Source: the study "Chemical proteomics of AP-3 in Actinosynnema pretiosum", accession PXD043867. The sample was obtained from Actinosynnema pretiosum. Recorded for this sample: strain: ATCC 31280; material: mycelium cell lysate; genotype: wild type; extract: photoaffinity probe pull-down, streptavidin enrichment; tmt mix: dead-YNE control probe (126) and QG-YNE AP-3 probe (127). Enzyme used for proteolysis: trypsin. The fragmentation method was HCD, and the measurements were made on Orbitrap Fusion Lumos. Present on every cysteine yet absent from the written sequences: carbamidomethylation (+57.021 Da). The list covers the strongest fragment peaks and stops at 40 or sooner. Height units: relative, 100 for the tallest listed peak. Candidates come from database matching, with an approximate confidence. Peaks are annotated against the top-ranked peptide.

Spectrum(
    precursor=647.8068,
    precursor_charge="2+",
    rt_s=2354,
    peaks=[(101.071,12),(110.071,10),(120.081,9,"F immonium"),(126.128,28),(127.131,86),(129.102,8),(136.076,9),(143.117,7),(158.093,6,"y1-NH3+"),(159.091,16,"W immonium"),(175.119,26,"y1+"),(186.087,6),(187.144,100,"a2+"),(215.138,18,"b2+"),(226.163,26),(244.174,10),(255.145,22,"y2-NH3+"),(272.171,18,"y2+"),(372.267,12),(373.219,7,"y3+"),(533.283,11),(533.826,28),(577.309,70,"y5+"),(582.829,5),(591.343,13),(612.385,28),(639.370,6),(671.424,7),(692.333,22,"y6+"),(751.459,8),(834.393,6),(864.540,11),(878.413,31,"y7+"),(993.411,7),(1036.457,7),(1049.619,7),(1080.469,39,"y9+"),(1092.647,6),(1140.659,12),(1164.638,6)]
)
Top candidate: TLSDWDGFTPR
Certainty: 99%
PTMs: none
Chemical formula: C58H83N15O19
Calculated monoisotopic mass: 1293.5990 Da
Precursor mass error: +0.1 ppm
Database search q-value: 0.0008
Taxon: Actinosynnema pretiosum
Observed mass: 1293.599 Da
Order taken from the database: T1-L2, S3-D4, G7-F8